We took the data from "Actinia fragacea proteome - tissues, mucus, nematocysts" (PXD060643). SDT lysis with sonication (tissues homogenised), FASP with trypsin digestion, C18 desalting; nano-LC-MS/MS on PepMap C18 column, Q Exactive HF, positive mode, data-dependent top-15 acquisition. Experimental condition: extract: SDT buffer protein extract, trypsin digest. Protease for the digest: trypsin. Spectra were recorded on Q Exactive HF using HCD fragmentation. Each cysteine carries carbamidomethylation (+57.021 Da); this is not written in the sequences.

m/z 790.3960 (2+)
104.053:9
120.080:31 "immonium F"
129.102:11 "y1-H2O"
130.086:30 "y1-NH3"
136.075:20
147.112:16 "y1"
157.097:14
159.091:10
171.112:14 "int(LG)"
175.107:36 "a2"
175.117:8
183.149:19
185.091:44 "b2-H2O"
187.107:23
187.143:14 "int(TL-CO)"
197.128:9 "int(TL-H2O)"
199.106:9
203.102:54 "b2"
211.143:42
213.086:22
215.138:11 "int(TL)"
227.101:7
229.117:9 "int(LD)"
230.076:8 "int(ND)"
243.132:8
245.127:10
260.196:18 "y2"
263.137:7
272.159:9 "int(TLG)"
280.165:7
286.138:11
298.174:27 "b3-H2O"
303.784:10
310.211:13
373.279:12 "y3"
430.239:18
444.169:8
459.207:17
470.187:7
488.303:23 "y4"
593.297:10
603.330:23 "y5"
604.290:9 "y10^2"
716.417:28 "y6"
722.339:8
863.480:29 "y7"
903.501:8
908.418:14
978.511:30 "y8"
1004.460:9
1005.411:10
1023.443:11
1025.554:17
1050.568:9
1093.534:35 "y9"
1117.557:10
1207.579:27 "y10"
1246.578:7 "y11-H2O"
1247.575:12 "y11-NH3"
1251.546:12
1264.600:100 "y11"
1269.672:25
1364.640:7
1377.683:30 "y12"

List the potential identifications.
- TTLGNDDFLDDILK (confidence 0.99)

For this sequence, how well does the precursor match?
The calculated m/z equals 790.3961; accordingly, the error equals -0.2 ppm.